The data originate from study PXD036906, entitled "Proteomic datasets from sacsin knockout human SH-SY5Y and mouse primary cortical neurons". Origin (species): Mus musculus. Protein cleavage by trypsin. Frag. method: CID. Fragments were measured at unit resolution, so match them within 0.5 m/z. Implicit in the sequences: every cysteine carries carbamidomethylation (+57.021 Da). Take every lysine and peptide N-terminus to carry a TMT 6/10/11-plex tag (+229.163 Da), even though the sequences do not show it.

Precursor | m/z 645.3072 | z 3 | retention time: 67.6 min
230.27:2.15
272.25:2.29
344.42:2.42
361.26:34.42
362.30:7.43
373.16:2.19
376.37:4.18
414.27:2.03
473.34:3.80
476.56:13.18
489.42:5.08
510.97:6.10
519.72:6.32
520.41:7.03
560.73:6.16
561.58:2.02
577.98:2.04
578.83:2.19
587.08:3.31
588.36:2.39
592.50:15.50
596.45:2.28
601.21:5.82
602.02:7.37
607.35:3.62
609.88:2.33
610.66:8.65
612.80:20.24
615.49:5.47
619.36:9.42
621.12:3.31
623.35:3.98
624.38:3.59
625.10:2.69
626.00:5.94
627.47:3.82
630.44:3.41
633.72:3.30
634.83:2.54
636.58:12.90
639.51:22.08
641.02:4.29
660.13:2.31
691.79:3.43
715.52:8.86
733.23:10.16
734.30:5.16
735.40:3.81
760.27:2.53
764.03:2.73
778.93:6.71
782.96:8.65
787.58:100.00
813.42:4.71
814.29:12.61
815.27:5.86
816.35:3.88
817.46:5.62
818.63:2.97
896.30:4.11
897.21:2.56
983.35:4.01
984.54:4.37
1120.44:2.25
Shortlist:
#1 EENIVHSYPCDWR: firm
Modifications: only the fixed ones
Chemical formula: C82[13C]4H125N22[15N]O26S
Matched intensity: 59%
Bond coverage: 7 of 12
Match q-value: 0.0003
Protein: Isoleucine--tRNA ligase, mitochondrial (Iars2, Q8BIJ6)
Protein's organism: Mus musculus
Stretches of unproven order: E1-I4, C10-D11, W12-R13
Annotated peaks:
y2	361.26
y4	636.58
y5	733.23
y6	896.30
y7	983.35
y8	1120.44
y9++	610.66
b4	715.52
b5	814.29
b6++	476.56
b11++	787.58
y4-NH3	619.36
b8-H2O++	592.50
precursor-H2O+++	639.51
y2 M+1	362.30
y5 M+1	734.30
b5 M+1	815.27
y6 M+1	897.21